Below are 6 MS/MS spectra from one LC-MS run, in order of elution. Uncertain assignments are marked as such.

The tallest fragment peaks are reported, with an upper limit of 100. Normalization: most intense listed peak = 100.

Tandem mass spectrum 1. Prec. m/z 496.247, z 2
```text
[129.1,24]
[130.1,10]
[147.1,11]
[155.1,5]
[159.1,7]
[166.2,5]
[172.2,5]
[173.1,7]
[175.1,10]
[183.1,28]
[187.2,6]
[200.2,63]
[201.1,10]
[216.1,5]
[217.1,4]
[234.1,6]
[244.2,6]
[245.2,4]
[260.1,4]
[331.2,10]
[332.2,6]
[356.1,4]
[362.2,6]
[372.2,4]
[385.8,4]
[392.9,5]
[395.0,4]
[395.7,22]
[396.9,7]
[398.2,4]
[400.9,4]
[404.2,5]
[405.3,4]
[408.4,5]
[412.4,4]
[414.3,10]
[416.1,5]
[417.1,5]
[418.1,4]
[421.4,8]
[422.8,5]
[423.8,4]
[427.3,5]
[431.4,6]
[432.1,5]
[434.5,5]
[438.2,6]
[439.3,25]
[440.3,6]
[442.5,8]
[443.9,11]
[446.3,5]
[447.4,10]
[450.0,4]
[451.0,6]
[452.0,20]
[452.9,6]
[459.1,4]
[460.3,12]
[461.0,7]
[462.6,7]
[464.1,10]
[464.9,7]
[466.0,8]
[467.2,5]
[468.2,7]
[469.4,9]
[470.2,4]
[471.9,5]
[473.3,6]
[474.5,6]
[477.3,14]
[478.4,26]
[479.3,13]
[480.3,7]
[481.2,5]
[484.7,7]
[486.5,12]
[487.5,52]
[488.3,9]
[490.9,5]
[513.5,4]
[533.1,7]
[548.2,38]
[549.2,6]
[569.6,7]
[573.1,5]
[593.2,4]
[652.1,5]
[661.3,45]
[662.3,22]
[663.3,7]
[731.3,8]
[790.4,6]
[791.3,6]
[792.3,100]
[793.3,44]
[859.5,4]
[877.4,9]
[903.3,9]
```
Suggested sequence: AQMLAN[Deamidated]QSK
Assignment confidence: moderate, 80%
Competing matches: AQMLANQ[Deamidated]SK, very low, 15%
The doubt is over which residue is modified.
Fragment matches for the leading candidate: 129.1 (y1-H2O), 147.1 (y1), 172.2 (a2), 183.1 (b2-NH3), 200.2 (b2), 234.1 (y2), 331.2 (b3), 362.2 (y3), 427.3 (b4-NH3), 477.3 (y4), 487.5 (prec-H2O++), 548.2 (y5), 549.2 (y5 isotope), 661.3 (y6), 662.3 (y6 isotope), 792.3 (y7), 793.3 (y7 isotope)

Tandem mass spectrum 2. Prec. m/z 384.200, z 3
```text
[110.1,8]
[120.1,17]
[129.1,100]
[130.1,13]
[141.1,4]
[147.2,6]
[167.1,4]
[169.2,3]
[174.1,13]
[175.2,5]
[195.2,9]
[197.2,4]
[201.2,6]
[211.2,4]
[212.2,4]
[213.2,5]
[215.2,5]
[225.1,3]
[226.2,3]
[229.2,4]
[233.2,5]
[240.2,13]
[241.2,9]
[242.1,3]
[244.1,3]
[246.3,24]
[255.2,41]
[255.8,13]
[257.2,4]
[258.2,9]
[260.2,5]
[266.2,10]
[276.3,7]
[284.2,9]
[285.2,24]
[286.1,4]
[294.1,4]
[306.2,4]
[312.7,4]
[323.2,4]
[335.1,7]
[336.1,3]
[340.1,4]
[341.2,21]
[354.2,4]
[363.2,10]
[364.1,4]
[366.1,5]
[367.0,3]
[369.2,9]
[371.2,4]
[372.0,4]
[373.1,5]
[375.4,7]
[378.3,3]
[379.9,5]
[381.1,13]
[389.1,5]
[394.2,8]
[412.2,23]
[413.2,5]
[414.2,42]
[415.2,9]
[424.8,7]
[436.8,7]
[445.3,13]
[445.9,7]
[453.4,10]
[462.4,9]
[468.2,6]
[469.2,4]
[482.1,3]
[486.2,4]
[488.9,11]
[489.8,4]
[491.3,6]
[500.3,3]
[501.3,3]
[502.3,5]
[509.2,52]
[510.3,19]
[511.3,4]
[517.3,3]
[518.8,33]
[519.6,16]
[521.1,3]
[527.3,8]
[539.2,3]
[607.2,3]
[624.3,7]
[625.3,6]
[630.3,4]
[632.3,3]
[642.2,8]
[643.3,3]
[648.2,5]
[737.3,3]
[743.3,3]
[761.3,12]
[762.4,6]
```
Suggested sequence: [Carbamidomethyl]-VQELDPAGHK
Assignment confidence: moderate, 75%
Competing matches: none
Fragment matches: 110.1 (imm H), 129.1 (a1 or y1-H2O), 147.2 (y1), 255.2 (y5++), 257.2 (a2), 266.2 (y2-H2O), 284.2 (y2), 285.2 (b2), 341.2 (y3), 369.2 (y7++), 394.2 (y4-H2O), 412.2 (y4), 413.2 (y4 isotope), 414.2 (b3), 415.2 (b3 isotope), 488.9 (y9-H2O++), 509.2 (y5), 527.3 (b4), 642.2 (b5), 643.3 (b5 isotope), 737.3 (y7)

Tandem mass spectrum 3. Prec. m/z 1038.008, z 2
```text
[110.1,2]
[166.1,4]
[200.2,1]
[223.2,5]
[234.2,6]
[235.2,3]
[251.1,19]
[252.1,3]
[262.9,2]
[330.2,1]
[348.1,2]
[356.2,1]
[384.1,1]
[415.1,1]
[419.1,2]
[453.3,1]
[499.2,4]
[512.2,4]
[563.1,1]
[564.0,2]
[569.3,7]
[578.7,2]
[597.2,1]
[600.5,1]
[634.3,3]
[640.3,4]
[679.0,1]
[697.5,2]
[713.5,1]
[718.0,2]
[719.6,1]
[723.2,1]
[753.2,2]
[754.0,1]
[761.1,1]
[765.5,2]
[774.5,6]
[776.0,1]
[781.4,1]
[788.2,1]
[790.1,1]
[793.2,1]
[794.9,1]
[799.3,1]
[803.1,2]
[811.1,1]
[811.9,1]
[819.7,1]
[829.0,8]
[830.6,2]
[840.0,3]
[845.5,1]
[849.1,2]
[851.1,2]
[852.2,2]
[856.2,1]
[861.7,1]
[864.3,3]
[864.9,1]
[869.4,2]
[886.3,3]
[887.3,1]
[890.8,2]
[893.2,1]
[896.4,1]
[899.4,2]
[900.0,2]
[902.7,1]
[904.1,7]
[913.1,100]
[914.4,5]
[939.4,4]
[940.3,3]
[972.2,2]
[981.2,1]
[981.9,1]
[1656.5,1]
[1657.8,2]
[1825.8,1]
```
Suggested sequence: LHPASGADSK[Carbamidomethyl]DWLAGPHMK
Assignment confidence: low, 45%
Competing matches: LHPASGAD[Carbamidomethyl]SKDWLAGPHMK, very low, 20%
The doubt is over which residue is modified.
Fragment matches for the leading candidate: 223.2 (a2), 251.1 (b2), 419.1 (b4), 512.2 (y4), 569.3 (y5), 634.3 (b7), 640.3 (y6), 829.0 (y15++), 864.3 (y16++), 904.1 (y17-H2O++), 913.1 (y17++), 939.4 (y8), 940.3 (y8 isotope)

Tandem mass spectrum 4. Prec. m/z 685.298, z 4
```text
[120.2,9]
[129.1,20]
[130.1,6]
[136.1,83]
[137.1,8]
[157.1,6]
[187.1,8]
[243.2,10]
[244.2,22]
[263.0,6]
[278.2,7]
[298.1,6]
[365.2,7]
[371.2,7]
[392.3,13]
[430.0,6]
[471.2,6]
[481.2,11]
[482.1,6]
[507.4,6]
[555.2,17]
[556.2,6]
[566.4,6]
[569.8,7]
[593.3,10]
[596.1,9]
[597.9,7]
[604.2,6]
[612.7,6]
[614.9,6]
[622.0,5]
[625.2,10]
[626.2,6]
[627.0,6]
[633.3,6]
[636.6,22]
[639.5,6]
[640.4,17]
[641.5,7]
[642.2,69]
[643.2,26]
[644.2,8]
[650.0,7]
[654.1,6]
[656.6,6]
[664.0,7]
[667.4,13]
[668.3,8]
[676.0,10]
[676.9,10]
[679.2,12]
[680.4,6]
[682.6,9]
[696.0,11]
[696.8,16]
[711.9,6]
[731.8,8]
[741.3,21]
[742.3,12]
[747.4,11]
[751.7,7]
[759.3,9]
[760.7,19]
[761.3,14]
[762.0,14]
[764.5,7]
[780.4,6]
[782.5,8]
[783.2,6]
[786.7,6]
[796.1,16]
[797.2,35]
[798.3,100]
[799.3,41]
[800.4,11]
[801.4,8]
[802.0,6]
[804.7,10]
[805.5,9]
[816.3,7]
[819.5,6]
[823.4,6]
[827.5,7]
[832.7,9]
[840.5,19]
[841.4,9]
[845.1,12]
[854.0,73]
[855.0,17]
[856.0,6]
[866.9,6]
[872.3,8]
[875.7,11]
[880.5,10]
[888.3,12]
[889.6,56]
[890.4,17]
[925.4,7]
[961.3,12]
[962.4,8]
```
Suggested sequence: KDS[Phospho]GQYEKDFLEADAYGVSYNMK
Assignment confidence: moderate, 80%
Competing matches: KDSGQY[Phospho]EKDFLEADAYGVSYNMK, very low, 15%
The doubt is over which residue is modified.
Fragment matches for the leading candidate: 120.2 (imm F), 129.1 (y1-H2O), 136.1 (imm Y), 157.1 (b3-H3PO4++), 244.2 (b2), 392.3 (y3), 481.2 (y8++), 555.2 (y4), 556.2 (y4 isotope), 596.1 (b5), 625.2 (y5-NH3), 626.2 (y5-NH3 isotope), 642.2 (y5), 643.2 (y5 isotope), 696.8 (b11++), 711.9 (b12-H3PO4++), 741.3 (y6), 742.3 (y6 isotope), 747.4 (b13-H3PO4++), 759.3 (b6), 760.7 (b12++), 780.4 (y7-H2O), 798.3 (y7), 799.3 (y7 isotope), 804.7 (b14-H3PO4++ or y14++), 840.5 (b15-H3PO4++), 854.0 (b14++), 880.5 (b15-H2O++), 888.3 (b7), 889.6 (b15++), 961.3 (y8), 962.4 (y8 isotope)

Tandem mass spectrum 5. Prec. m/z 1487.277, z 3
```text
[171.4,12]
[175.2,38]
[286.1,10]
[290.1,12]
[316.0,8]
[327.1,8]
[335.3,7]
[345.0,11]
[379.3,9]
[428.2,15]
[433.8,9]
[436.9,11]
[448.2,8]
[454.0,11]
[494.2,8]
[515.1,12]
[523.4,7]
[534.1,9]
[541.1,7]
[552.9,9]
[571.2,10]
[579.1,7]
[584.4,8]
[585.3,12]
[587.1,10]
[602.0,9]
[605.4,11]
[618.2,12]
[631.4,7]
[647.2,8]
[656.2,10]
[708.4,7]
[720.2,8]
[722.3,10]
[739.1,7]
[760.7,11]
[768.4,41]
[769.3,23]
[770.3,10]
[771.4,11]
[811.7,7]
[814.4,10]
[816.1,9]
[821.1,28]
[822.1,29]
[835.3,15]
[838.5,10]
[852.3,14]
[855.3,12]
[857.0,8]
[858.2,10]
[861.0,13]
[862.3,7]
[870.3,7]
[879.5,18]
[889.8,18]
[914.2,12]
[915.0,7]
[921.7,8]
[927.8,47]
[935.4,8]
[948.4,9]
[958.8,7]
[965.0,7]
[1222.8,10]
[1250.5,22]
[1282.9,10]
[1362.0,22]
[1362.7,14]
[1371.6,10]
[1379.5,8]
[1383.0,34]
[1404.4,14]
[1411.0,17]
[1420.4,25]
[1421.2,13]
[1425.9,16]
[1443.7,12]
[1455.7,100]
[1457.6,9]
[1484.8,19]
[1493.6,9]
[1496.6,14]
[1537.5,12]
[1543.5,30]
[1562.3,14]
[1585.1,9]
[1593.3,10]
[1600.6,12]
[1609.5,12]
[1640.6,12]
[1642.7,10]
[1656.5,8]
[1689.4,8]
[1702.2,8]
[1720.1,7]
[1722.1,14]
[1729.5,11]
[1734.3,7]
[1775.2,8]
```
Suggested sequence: TPSC[Carbamidomethyl]S[Phospho]ADDYADLVFDC[Carbamidomethyl]ADSQHSTPVPTAPTSAC[Carbamidomethyl]SPSFFDR
Assignment confidence: low, 55%
Competing matches: T[Phospho]PSC[Carbamidomethyl]SADDYADLVFDC[Carbamidomethyl]ADSQHSTPVPTAPTSAC[Carbamidomethyl]SPSFFDR, very low, 15%; TPS[Phospho]C[Carbamidomethyl]SADDYADLVFDC[Carbamidomethyl]ADSQHSTPVPTAPTSAC[Carbamidomethyl]SPSFFDR, very low, 10%
The doubt is over which residue is modified.
Fragment matches for the leading candidate: 175.2 (y1), 286.1 (b3), 290.1 (y2), 428.2 (b4-H2O or y7++), 515.1 (b5-H3PO4), 584.4 (y4), 656.2 (a6), 768.4 (y6), 769.3 (y6 isotope), 816.1 (b8-H3PO4), 821.1 (y15++), 855.3 (y7 or y24+++), 870.3 (y16++), 914.2 (b8), 915.0 (b8 isotope), 1362.0 (y25++ or b25-H3PO4++), 1371.6 (y12), 1493.6 (y27++), 1543.5 (y14), 1640.6 (y15)

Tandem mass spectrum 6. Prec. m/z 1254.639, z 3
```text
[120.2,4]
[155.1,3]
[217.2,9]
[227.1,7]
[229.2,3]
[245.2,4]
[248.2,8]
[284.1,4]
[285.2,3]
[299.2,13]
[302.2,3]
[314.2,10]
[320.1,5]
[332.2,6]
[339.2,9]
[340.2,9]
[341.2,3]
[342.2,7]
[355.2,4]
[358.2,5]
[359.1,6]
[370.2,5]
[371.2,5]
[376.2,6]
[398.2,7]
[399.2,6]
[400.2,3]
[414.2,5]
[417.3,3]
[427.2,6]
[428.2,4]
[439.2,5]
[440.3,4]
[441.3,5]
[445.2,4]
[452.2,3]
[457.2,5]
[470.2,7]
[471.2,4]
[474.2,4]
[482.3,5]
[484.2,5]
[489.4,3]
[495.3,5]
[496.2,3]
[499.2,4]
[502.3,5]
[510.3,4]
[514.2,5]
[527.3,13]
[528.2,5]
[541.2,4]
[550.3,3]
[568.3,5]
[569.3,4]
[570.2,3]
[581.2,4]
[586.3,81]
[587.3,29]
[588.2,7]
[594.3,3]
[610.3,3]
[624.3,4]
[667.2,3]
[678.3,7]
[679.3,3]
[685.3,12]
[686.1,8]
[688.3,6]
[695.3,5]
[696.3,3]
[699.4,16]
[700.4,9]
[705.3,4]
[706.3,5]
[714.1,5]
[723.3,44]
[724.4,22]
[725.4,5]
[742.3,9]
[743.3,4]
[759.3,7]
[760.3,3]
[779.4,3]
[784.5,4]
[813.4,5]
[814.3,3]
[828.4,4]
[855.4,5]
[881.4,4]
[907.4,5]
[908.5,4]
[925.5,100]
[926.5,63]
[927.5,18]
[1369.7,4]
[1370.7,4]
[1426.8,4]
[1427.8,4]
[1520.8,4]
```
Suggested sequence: LGQVEPVPWADAFAGPEDDLDLGPFSLPELPLQTK
Assignment confidence: high, 90%
Competing matches: none
Mods: none
Elemental formula: C174H261N39O54
Fragment matches: 120.2 (imm F), 248.2 (y2), 299.2 (b3), 358.2 (y3-H2O), 359.1 (y3-NH3), 376.2 (y3), 398.2 (b4), 489.4 (y4), 510.3 (b5-NH3), 527.3 (b5), 528.2 (b5 isotope), 568.3 (y5-H2O), 586.3 (y5), 587.3 (y5 isotope), 624.3 (b6), 685.3 (y12++), 699.4 (y6), 700.4 (y6 isotope), 723.3 (b7), 724.4 (b7 isotope), 828.4 (y7), 925.5 (y8), 926.5 (y8 isotope), 1369.7 (y12), 1370.7 (y12 isotope), 1426.8 (y13), 1427.8 (y13 isotope)

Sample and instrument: The proteins underwent trypsin digestion. The data were collected using HCD fragmentation. Low-resolution MS/MS; allow 0.5 m/z on fragment masses.